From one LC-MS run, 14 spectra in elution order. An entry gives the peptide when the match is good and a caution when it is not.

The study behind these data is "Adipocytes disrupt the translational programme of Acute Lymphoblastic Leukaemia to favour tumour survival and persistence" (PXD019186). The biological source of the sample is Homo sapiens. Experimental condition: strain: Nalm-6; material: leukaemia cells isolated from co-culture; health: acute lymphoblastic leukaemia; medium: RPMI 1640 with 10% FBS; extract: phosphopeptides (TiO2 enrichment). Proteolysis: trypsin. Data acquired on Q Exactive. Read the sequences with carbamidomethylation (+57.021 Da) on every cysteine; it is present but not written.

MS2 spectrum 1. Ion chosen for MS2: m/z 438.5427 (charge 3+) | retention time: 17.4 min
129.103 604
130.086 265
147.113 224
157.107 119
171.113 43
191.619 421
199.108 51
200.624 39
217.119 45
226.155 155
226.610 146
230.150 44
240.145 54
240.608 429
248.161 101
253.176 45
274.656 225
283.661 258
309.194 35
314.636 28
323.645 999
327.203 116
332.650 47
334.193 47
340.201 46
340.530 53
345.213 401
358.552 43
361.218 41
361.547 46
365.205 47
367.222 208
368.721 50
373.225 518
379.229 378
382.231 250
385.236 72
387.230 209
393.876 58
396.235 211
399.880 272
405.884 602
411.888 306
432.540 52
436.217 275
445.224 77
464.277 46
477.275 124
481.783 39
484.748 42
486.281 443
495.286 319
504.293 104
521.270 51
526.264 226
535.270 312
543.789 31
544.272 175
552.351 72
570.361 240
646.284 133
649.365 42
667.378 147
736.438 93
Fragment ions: 129.103 [y1-H2O], 130.086 [y1-NH3], 147.113 [y1], 157.107 [b2^2+], 171.113 [PT-CO internal], 191.619 [b3-H3PO4^2+], 199.108 [PT internal], 226.155 [PK internal], 230.150 [y2-H2O], 240.145 [b4-H3PO4^2+], 240.608 [b3^2+], 248.161 [y2], 323.645 [b5-H3PO4^2+], 327.203 [y3-H2O], 345.213 [y3], 368.721 [y7-H3PO4^2+], 382.231 [b3-H3PO4], 405.884 [prec-H3PO4^3+], 432.540 [prec-H2O^3+], 436.217 [b7-H3PO4^2+], 484.748 [b8-H3PO4^2+], 535.270 [b9-H3PO4^2+], 552.351 [y5-H2O], 570.361 [y5], 646.284 [b5-H3PO4], 736.438 [y7-H3PO4]
Best match: RRS[+79.9663]PS[+79.9663]PKPTK
Confidence: very high, 99%
Competing matches: n/a
Theoretical neutral mass: 1312.6054 Da
Cleavages seen: 6 of 9
From protein: RNA-binding protein with serine-rich domain 1 (RNPS1, Q15287)
Order not fixed by the main ion series: P4-S5, P6-K7

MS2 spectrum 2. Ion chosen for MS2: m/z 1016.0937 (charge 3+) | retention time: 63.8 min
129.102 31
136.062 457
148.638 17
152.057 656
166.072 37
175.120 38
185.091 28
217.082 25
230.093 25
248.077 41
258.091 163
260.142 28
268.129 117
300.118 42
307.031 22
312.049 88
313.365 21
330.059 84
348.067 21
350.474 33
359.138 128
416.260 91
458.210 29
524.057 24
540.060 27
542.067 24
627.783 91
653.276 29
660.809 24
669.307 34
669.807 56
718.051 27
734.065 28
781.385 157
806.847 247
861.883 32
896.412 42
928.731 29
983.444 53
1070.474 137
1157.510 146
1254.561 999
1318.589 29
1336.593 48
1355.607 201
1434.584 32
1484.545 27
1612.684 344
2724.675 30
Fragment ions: 175.120 [y1], 185.091 [PS internal], 217.082 [SE internal], 230.093 [PC-CO internal], 258.091 [PC internal], 260.142 [b2], 359.138 [PCT internal], 416.260 [y3], 627.783 [y11^2+], 669.307 [y12-H2O^2+], 669.807 [y12-H2O^2+ M+1], 781.385 [y6], 806.847 [y14^2+], 896.412 [y7], 983.444 [y8], 1070.474 [y9], 1157.510 [y10], 1254.561 [y11], 1336.593 [b13-H3PO4], 1355.607 [y12], 1434.584 [b13], 1612.684 [y14]
Best match: MKS[+79.9663]SSSVTTSETQPCTPSSSDYSDLQR
Confidence: very low, 20%
Competing matches: MKSS[+79.9663]SSVTTSETQPCTPSSSDYSDLQR, very low, 15%; MKSSSS[+79.9663]VTTSETQPCTPSSSDYSDLQR, very low, 15%; MKSSS[+79.9663]SVTTSETQPCTPSSSDYSDLQR, very low, 15%; something else, very low, 35%

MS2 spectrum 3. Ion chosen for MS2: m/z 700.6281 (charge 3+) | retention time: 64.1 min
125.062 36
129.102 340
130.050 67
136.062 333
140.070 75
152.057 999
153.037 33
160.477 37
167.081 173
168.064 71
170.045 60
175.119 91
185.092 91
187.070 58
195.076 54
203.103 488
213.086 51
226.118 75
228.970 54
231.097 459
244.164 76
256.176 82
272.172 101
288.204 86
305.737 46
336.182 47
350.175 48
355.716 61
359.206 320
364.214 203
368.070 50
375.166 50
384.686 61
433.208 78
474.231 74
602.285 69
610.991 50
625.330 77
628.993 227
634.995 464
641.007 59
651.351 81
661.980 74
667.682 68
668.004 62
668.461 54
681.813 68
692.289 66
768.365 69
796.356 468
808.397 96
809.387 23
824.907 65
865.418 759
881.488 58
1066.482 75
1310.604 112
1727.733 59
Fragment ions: 175.119 [y1], 203.103 [a2], 213.086 [b2-H2O], 231.097 [b2], 272.172 [y2], 350.175 [y6^2+], 359.206 [y3], 384.686 [y7-H3PO4^2+], 433.208 [y8-H3PO4^2+], 474.231 [y4], 602.285 [y5], 692.289 [b6], 768.365 [y7-H3PO4], 865.418 [y8-H3PO4], 1066.482 [y10-H3PO4], 1310.604 [y12-H3PO4]
Best match: TEMDKSPFNSPS[+79.9663]PQDSPR
Confidence: very high, 99%
Competing matches: n/a
Theoretical neutral mass: 2098.8667 Da
Cleavages seen: 8 of 17
From protein: Nuclear factor 1 C-type (NFIC, P08651)
Order not fixed by the main ion series: T1-E2, M3-S6, P7-S12

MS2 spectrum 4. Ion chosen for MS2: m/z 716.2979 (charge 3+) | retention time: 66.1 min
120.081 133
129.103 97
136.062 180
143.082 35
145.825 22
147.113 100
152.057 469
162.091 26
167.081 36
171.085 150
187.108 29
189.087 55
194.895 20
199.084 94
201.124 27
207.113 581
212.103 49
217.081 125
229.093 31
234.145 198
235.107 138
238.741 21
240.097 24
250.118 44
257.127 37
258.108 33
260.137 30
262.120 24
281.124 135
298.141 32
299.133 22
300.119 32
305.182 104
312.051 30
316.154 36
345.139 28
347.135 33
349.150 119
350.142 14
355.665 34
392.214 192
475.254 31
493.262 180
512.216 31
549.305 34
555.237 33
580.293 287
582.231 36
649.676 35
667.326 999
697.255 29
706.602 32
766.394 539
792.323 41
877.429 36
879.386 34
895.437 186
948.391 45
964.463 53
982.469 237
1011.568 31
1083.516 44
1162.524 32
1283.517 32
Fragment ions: 120.081 [imm(F)], 129.103 [y1-H2O], 147.113 [y1], 187.108 [VS internal], 189.087 [ST internal], 207.113 [a2], 212.103 [PN internal], 217.081 [SE internal], 234.145 [y2], 235.107 [b2], 262.120 [FN internal], 281.124 [PNS-H2O internal], 299.133 [PNS internal], 305.182 [y3], 349.150 [b3], 392.214 [y4], 475.254 [y5-H2O], 493.262 [y5], 512.216 [b4], 580.293 [y6], 667.326 [y7], 766.394 [y8], 877.429 [y9-H2O], 895.437 [y9], 964.463 [y10-H2O], 982.469 [y10], 1083.516 [y11], 1283.517 [b12-H3PO4]
Best match: SFNYS[+79.9663]PNSSTSEVSSTSASK
Confidence: high, 95%
Competing matches: n/a
Theoretical neutral mass: 2145.8740 Da
Cleavages seen: 14 of 19
From protein: Regulation of nuclear pre-mRNA domain-containing protein 2 (RPRD2, Q5VT52)
Order not fixed by the main ion series: S1-F2, S5-S9

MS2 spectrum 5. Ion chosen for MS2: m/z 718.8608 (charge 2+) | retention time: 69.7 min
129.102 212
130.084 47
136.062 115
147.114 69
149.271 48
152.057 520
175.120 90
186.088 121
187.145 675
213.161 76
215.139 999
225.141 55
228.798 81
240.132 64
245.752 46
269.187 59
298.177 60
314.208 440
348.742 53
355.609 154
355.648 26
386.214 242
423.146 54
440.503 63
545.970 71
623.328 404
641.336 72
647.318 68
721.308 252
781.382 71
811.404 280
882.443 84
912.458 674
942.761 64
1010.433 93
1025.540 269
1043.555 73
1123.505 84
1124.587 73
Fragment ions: 175.120 [y1], 187.145 [a2], 213.161 [LV internal], 215.139 [b2], 314.208 [b3], 386.214 [y3], 623.328 [y6-H3PO4], 721.308 [y6], 811.404 [y8-H3PO4], 912.458 [y9-H3PO4], 1010.433 [y9], 1025.540 [y10-H3PO4], 1123.505 [y10]
Best match: TLVITSTPAS[+79.9663]PNR
Confidence: very high, 98%
Competing matches: n/a
Theoretical neutral mass: 1435.7072 Da
Cleavages seen: 6 of 12
From protein: Guanine nucleotide exchange factor for Rab-3A (RAB3IL1, Q8TBN0)
Order not fixed by the main ion series: T1-L2, T5-T7, P8-S10, P11-N12

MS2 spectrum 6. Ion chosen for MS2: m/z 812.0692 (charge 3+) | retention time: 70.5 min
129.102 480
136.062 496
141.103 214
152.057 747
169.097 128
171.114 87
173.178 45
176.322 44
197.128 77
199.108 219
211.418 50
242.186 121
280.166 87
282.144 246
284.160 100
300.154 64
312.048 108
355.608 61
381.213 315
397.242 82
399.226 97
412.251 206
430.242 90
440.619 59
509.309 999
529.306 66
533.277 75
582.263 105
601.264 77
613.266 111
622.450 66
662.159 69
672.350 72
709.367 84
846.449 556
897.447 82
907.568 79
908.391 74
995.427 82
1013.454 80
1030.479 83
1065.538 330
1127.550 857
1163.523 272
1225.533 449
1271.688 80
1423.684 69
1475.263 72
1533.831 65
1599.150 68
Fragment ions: 129.102 [y1-H2O], 242.186 [b2], 284.160 [SPV internal], 397.242 [SPVL internal], 412.251 [y4], 509.309 [y5], 533.277 [y11-H3PO4^2+], 582.263 [y11^2+], 709.367 [y7-H3PO4], 897.447 [y9-H3PO4], 908.391 [y8], 995.427 [y9], 1065.538 [y11-H3PO4], 1163.523 [y11], 1271.688 [b12]
Best match: LKSPVLSNTTTEPASTMS[+79.9663]PPPAK
Confidence: high, 85%
Competing matches: something else, very low, 15%
Theoretical neutral mass: 2433.1862 Da
Cleavages seen: 6 of 22
From protein: Ubiquitin carboxyl-terminal hydrolase 36 (USP36, Q9P275)
Order not fixed by the main ion series: L1-K2, S3-E12, P13-A14, T16-S18, P20-K23

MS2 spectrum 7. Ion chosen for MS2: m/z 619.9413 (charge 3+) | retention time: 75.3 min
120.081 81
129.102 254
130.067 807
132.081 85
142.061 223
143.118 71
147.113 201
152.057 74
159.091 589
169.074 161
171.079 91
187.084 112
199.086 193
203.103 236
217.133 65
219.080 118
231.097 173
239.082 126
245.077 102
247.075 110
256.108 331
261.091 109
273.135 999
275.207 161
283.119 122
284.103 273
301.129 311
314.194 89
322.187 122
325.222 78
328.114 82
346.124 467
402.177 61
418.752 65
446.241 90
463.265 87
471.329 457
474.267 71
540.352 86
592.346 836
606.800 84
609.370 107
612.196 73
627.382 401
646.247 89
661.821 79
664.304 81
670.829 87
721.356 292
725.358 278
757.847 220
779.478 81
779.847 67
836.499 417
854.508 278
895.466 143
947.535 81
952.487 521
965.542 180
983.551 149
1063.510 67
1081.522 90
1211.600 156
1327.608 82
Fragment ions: 129.102 [y1-H2O], 147.113 [y1], 159.091 [imm(W)], 203.103 [TE-CO internal], 219.080 [DM-CO internal], 231.097 [TE internal], 245.077 [ED internal], 247.075 [DM internal], 261.091 [ME internal], 273.135 [a2], 275.207 [y2], 283.119 [b2-H2O], 284.103 [b2-NH3], 301.129 [b2], 314.194 [y6-H3PO4^2+], 325.222 [PVK internal], 328.114 [TED-H2O internal], 346.124 [TED internal], 402.177 [b3], 471.329 [y4], 540.352 [y5-H3PO4], 627.382 [y6-H3PO4], 646.247 [b5], 664.304 [y12^2+], 725.358 [y6], 854.508 [y9-H3PO4], 895.466 [y8], 952.487 [y9], 983.551 [y10-H3PO4], 1063.510 [y10-H2O], 1081.522 [y10], 1327.608 [y12]
Best match: NWTEDMEGGISS[+79.9663]PVKK
Confidence: high, 95%
Competing matches: n/a
Theoretical neutral mass: 1856.8016 Da
Cleavages seen: 11 of 15
From protein: Nuclear factor 1 C-type (NFIC, P08651)
Order not fixed by the main ion series: N1-W2, G9-I10, S11-S12, P13-V14

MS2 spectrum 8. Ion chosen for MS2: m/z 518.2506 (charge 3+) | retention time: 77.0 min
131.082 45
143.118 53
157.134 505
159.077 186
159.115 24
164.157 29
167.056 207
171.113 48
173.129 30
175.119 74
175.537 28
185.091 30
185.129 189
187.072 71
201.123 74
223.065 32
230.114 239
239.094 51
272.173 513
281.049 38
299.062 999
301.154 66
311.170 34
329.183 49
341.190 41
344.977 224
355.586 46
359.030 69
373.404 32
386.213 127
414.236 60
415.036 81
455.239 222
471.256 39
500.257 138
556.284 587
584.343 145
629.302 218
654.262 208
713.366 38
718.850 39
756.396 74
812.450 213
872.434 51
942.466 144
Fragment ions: 131.082 [SA-CO internal], 143.118 [AV-CO internal], 157.134 [a2], 159.077 [SA internal], 171.113 [AV internal], 173.129 [LS-CO internal], 175.119 [y1], 185.129 [b2], 187.072 [AD internal], 201.123 [LS internal], 230.114 [SAA internal], 272.173 [y2], 311.170 [LTN-H2O internal], 329.183 [LTN internal], 414.236 [b5], 455.239 [y4-H3PO4], 556.284 [y5-H3PO4], 584.343 [b7], 654.262 [y5], 756.396 [y7-H3PO4], 942.466 [y9-H3PO4]
Best match: ALSAAVADSLTNS[+79.9663]PR
Confidence: very high, 99%
Competing matches: n/a
Theoretical neutral mass: 1551.7294 Da
Cleavages seen: 6 of 14
From protein: Genetic suppressor element 1 (GSE1, Q14687)
Order not fixed by the main ion series: A1-L2, S3-A5, V6-A7, D8-L10, T11-S13

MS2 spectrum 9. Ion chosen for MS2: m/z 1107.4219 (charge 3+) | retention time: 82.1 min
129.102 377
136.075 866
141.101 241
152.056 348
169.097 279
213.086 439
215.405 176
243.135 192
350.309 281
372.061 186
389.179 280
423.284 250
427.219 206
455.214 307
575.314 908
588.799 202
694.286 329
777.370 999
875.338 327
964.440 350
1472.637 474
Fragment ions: 129.102 [y1-H2O], 136.075 [imm(Y)], 141.101 [a2], 169.097 [b2], 213.086 [PD internal], 243.135 [LE internal], 389.179 [PYQ internal], 455.214 [PDLE internal], 575.314 [y5], 777.370 [y7], 875.338 [b8]
Best match: APYQENDGYCPDLELS[+79.9663]DS[+79.9663]EAESDGNKEK
Confidence: very low, 20%
Competing matches: APYQENDGY[+79.9663]CPDLELSDS[+79.9663]EAESDGNKEK, very low, 10%; APYQENDGY[+79.9663]CPDLELS[+79.9663]DSEAESDGNKEK, very low, 10%; APY[+79.9663]QENDGYCPDLELSDS[+79.9663]EAESDGNKEK, very low, 5%; something else, low, 55%

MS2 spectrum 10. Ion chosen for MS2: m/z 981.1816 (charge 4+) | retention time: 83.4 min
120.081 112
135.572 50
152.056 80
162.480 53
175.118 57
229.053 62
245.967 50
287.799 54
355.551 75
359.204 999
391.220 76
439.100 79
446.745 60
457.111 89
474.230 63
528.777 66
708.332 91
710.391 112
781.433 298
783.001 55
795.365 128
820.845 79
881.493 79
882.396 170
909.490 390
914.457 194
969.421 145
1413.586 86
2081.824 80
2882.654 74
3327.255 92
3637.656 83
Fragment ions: 120.081 [imm(F)], 175.118 [y1], 359.204 [y3], 391.220 [b9^2+], 474.230 [y4], 528.777 [b11^2+], 708.332 [y6], 710.391 [b8], 781.433 [b9], 795.365 [y7], 881.493 [a10], 882.396 [y8], 909.490 [b10], 914.457 [b19^2+], 969.421 [y9], 1413.586 [y14]
Best match: GRPASLAGAQFGGSGLEDRPSS[+79.9663]GSWGSGDQSSSSFDPSR
Confidence: very low, 30%
Competing matches: GRPASLAGAQFGGSGLEDRPS[+79.9663]SGSWGSGDQSSSSFDPSR, very low, 25%; GRPASLAGAQFGGSGLEDRPSSGS[+79.9663]WGSGDQSSSSFDPSR, very low, 25%; something else, very low, 20%
From protein: Transcription factor E2-alpha (TCF3, P15923)

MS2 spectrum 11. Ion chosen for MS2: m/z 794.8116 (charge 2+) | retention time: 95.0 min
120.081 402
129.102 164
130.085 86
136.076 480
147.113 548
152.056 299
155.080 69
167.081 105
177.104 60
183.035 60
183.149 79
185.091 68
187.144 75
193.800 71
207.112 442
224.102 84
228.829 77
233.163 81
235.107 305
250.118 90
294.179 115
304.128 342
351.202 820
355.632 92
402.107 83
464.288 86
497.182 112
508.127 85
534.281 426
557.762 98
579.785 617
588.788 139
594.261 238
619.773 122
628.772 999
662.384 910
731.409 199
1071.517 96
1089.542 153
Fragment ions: 120.081 [imm(F)], 129.102 [y1-H2O], 130.085 [y1-NH3], 136.076 [imm(Y)], 147.113 [y1], 207.112 [a2], 235.107 [b2], 294.179 [y2], 304.128 [b3-H3PO4], 351.202 [y3], 402.107 [b3], 464.288 [y4], 594.261 [y10^2+], 628.772 [y11-H3PO4^2+], 662.384 [y6], 731.409 [y7-H3PO4], 1089.542 [y10-H3PO4]
Best match: AYS[+79.9663]PTCS[+79.9663]PTLGFK
Confidence: high, 95%
Competing matches: n/a
Theoretical neutral mass: 1587.6082 Da
Cleavages seen: 7 of 12
From protein: Transcription factor Gibbin (AHDC1, Q5TGY3)
Order not fixed by the main ion series: A1-Y2, P4-S7, P8-T9

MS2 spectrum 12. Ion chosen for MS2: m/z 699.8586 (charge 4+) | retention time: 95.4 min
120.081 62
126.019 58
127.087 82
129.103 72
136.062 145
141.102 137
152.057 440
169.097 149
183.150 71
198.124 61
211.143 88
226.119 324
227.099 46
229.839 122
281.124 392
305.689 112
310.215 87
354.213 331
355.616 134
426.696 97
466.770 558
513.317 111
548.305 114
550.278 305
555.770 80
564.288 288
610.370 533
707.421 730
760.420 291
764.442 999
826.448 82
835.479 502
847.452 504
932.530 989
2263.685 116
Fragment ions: 141.102 [PA-CO internal], 169.097 [PA internal], 183.150 [PI-CO internal], 198.124 [b2-H3PO4], 211.143 [PI internal], 226.119 [PQ internal], 305.689 [y5^2+], 310.215 [VPI internal], 354.213 [y6^2+], 466.770 [y9^2+], 513.317 [y4], 548.305 [b10-H3PO4^2+], 610.370 [y5], 707.421 [y6], 764.442 [y7], 835.479 [y8], 932.530 [y9]
Best match: S[+79.9663]KS[+79.9663]PPKVPIVIQDDSLPAGPPPQIR
Confidence: high, 90%
Competing matches: n/a
Theoretical neutral mass: 2795.4024 Da
Cleavages seen: 6 of 24
From protein: SUZ RNA-binding domain-containing (SZRD1, Q7Z422)
Order not fixed by the main ion series: S1-L16, P22-R25

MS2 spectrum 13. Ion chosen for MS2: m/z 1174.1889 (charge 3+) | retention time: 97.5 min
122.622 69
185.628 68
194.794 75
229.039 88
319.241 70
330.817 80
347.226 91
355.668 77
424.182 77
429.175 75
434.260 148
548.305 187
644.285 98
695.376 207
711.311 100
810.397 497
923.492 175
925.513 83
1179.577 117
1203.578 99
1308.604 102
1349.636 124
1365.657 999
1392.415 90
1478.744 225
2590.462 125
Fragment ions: 347.226 [y3], 429.175 [b5-H2O], 434.260 [y4], 548.305 [y5], 695.376 [y6], 810.397 [y7], 923.492 [y8], 1365.657 [y12], 1478.744 [y13]
Best match: SNSTGQINFS[+79.9663]PGDNQAQSEIGEQQLDFNSTVK
Confidence: low, 50%
Competing matches: SNS[+79.9663]TGQINFSPGDNQAQSEIGEQQLDFNSTVK, very low, 15%; S[+79.9663]NSTGQINFSPGDNQAQSEIGEQQLDFNSTVK, very low, 10%; SNST[+79.9663]GQINFSPGDNQAQSEIGEQQLDFNSTVK, very low, 5%; something else, very low, 20%
From protein: DNA-binding protein RFX7 (RFX7, Q2KHR2)

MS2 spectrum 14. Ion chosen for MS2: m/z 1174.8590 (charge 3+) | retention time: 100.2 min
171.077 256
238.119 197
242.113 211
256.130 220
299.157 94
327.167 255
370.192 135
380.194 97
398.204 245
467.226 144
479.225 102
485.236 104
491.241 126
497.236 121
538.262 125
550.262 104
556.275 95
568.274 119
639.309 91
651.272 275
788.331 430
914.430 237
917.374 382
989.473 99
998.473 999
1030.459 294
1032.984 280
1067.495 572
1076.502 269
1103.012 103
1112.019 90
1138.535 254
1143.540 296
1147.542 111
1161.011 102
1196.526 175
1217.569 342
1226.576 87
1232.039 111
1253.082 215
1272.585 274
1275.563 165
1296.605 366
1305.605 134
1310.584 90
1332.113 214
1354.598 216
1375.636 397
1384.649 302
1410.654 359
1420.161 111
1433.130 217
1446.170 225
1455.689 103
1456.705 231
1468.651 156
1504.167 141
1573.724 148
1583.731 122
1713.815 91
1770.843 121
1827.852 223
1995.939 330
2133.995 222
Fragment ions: 171.077 [b2-H2O], 238.119 [APS-H2O internal], 242.113 [b3-H2O], 256.130 [APS internal], 327.167 [APSA internal], 380.194 [LEH internal], 398.204 [PSAAA internal], 485.236 [PSAAAS internal], 491.241 [y4], 497.236 [b6-H2O], 568.274 [b7-H2O], 639.309 [b8-H2O], 651.272 [y5], 788.331 [y6], 914.430 [y17^2+], 917.374 [y7], 989.473 [y19-H2O^2+], 998.473 [y19^2+], 1030.459 [y8], 1032.984 [y20-H3PO4^2+], 1076.502 [y21-H3PO4^2+], 1112.019 [y22-H3PO4^2+], 1143.540 [y9], 1147.542 [y23-H3PO4^2+], 1161.011 [y22^2+], 1196.526 [y23^2+], 1226.576 [y25-H3PO4^2+], 1232.039 [y24^2+], 1272.585 [y10], 1275.563 [y25^2+], 1305.605 [y27-H3PO4^2+], 1354.598 [y27^2+], 1384.649 [y29-H3PO4^2+], 1420.161 [y30-H3PO4^2+], 1455.689 [y31-H3PO4^2+], 1456.705 [y12], 1713.815 [y15], 1770.843 [y16], 1827.852 [y17], 1995.939 [y19]
Best match: STAPSAAASASASAAASS[+79.9663]PAGGGAEALELLEHCGVCR
Confidence: very high, 98%
Competing matches: n/a
Theoretical neutral mass: 3521.5552 Da
Cleavages seen: 17 of 36
From protein: Transcription intermediary factor 1-beta (TRIM28, Q13263)
Order not fixed by the main ion series: S1-A10, S11-A12, A16-S18, P19-A20, G23-E25, A26-L27, G34-R37